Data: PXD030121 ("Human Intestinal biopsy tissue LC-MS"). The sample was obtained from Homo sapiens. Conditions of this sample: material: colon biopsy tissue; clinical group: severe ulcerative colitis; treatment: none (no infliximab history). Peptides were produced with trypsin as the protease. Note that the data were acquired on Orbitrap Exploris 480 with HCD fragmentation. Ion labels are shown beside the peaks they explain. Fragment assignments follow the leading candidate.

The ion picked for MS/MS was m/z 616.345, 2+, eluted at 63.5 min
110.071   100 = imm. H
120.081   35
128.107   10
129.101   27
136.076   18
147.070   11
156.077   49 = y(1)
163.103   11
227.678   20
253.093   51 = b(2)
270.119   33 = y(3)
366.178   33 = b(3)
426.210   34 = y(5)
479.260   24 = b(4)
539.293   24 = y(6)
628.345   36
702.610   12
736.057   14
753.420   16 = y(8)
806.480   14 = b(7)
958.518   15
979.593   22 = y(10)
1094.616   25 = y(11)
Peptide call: HDIITLLGVGGH 99%
Modifications: none | Molecular formula: C55H90N16O16 | Backbone bonds with an ion: 8 of 11 | Protein match: Quinone oxidoreductase-like protein 1 (CRYZL1, O95825) | Termini: one end was not made by the enzyme